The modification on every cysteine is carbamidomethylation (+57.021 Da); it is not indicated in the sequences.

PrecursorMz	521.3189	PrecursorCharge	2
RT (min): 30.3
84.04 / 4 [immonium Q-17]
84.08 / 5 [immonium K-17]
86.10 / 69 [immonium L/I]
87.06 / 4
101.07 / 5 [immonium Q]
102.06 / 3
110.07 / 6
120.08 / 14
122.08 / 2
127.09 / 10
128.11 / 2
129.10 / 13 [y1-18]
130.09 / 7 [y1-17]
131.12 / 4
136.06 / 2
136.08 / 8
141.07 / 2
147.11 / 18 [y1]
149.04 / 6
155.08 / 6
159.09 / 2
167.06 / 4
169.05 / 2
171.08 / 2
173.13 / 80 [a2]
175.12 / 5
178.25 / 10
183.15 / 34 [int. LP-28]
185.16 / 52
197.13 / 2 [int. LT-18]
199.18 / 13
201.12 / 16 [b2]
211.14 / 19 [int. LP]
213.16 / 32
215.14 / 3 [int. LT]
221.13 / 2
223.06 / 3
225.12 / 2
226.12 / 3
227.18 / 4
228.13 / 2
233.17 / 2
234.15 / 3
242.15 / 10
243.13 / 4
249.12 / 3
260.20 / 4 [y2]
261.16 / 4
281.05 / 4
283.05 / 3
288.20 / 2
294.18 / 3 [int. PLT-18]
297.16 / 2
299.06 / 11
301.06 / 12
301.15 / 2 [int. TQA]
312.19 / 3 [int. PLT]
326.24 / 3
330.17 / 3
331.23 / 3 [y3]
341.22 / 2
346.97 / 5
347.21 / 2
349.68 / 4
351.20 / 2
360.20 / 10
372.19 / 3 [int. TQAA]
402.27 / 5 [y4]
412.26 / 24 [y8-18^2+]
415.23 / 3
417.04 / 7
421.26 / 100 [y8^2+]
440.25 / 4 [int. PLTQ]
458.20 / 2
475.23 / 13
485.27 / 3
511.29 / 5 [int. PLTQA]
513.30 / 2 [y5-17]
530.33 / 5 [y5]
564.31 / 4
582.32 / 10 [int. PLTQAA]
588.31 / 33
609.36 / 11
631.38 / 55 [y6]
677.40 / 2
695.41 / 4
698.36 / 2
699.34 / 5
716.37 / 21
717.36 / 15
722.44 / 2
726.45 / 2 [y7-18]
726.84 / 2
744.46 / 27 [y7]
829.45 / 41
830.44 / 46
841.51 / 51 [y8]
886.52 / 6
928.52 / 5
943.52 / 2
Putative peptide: SLPLTQAALK
Match confidence: high, 99%
Monoisotopic mass: 1040.6230 Da
Error: +0.2 ppm
Backbone bonds with an ion: 8 of 9
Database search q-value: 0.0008
Protein: Treacle protein (TCOF1, Q13428)
Location: 1069-1078
Species: Homo sapiens
Neutral mass: 1040.623 Da
Peptide ends: one end was not made by the enzyme
Stretches of unproven order: S1-L2

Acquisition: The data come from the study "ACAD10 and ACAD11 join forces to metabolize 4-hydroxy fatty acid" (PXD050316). Sample source (organism): Homo sapiens. The study examines how ACAD10 and ACAD11 metabolize 4-hydroxy fatty acids and how ACAD10 is internally cleaved during maturation. This dataset contains proteomic analysis of HA-tagged ACAD10 pulled down from HepG2 cells, used to map the internal cleavage site of ACAD10 by searching with trypsin or GluC (semi-specific) digestion settings. Experimental condition: material: cell lysate affinity pull-down; extract: anti-HA pull-down. The proteins were cleaved with trypsin. MS instrument: Orbitrap Fusion Lumos | fragmentation: HCD.